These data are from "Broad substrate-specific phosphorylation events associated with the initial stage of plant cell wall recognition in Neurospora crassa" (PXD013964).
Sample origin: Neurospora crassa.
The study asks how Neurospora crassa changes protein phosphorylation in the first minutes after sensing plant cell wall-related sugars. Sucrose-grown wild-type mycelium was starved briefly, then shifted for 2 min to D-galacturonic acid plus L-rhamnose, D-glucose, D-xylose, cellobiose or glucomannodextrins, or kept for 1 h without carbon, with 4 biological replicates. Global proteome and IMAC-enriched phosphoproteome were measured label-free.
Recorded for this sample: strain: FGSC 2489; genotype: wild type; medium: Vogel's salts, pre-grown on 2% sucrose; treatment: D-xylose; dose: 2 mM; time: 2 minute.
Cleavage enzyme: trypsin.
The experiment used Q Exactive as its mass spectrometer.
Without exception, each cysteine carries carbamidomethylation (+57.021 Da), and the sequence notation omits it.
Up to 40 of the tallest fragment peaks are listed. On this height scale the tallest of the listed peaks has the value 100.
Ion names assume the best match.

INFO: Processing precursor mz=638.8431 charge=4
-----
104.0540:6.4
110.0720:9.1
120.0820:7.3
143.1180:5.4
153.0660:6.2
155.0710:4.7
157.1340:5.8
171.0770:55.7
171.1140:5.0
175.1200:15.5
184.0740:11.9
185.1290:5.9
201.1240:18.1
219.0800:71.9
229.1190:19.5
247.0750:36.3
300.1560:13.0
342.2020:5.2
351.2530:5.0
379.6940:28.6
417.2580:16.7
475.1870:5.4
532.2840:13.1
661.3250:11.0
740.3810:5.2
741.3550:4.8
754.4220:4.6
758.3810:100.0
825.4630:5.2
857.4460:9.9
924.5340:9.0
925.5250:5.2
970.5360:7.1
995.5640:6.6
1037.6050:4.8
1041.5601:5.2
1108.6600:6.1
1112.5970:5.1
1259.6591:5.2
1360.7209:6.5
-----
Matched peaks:
- 175.1200: y1
- 417.2580: y3
- 532.2840: y4
- 661.3250: y5
- 379.6940: y6++
- 857.4460: y7
- 970.5360: y8
- 1041.5601: y9
- 1112.5970: y10
- 1259.6591: y11
- 1360.7209: y12
- 247.0750: b2
- 475.1870: b4
- 758.3810: b7
- 740.3810: y6-H2O
- 741.3550: y6-NH3
- 219.0800: a2
- 143.1180: internal-AV-CO
- 157.1340: internal-LA-CO
- 171.1140: internal-AV
- 185.1290: internal-LA
- 201.1240: internal-LD-CO
- 229.1190: internal-LD
- 300.1560: internal-DLA
- 342.2020: internal-LDL
- 104.0540: imm. M
- 110.0720: imm. H
- 120.0820: imm. F
First choice: DMLDLAVAIIHTFAALVPEDNKR - confident
Modified residues: none
Molecular formula: C114H186N30O34S
Calculated mass: 2551.3468 Da
Error: -1.4 ppm
Explained intensity: 78%
Backbone bonds with an ion: 14 of 22
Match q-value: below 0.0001
From protein: DUF1941-domain-containing protein (NCU06445, U9W4J8)
Protein's organism: Neurospora crassa
Neutral mass: 2551.343 Da